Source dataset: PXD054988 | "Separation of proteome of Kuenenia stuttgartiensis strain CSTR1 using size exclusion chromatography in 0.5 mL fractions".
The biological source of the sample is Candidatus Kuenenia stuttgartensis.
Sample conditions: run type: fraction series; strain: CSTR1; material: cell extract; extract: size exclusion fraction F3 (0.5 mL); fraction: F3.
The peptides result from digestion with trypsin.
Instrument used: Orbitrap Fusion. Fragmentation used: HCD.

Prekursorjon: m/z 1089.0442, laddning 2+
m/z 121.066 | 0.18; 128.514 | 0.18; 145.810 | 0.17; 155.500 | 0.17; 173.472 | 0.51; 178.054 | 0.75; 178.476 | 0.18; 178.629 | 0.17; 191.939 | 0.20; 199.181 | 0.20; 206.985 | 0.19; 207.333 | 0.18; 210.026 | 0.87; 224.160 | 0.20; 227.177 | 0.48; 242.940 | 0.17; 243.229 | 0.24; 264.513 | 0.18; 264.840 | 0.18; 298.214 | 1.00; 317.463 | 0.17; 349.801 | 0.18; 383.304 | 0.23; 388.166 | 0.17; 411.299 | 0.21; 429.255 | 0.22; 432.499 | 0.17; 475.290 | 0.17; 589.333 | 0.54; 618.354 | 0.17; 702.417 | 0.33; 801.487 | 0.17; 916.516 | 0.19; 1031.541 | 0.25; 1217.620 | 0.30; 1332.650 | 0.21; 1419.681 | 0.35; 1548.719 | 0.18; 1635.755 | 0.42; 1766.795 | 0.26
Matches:
- LLALMSESDWDDVINTNLK (confident, 99%)
Mods: none | Molecular formula: C95H153N23O33S | Calculated monoisotopic mass: 2176.0722 Da | Error: +0.8 ppm | Share of listed intensity explained: 50% | Bonds covered: 14 of 18 | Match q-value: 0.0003 | Source protein: 3-oxoacyl-[acyl-carrier-protein] reductase (fabG, Q1Q325)
Assignments:
m/z 121.066 | 0.18 ?; 128.514 | 0.18 ?; 145.810 | 0.17 ?; 155.500 | 0.17 ?; 173.472 | 0.51 ?; 178.054 | 0.75 ?; 178.476 | 0.18 ?; 178.629 | 0.17 ?; 191.939 | 0.20 ?; 199.181 | 0.20 a(2); 206.985 | 0.19 ?; 207.333 | 0.18 ?; 210.026 | 0.87 ?; 224.160 | 0.20 ?; 227.177 | 0.48 b(2); 242.940 | 0.17 ?; 243.229 | 0.24 ?; 264.513 | 0.18 ?; 264.840 | 0.18 ?; 298.214 | 1.00 b(3); 317.463 | 0.17 ?; 349.801 | 0.18 ?; 383.304 | 0.23 a(4); 388.166 | 0.17 ?; 411.299 | 0.21 b(4); 429.255 | 0.22 LALM internal; 432.499 | 0.17 ?; 475.290 | 0.17 y(4); 589.333 | 0.54 y(5); 618.354 | 0.17 ?; 702.417 | 0.33 y(6); 801.487 | 0.17 y(7); 916.516 | 0.19 y(8); 1031.541 | 0.25 y(9); 1217.620 | 0.30 y(10); 1332.650 | 0.21 y(11); 1419.681 | 0.35 y(12); 1548.719 | 0.18 y(13); 1635.755 | 0.42 y(14); 1766.795 | 0.26 y(15)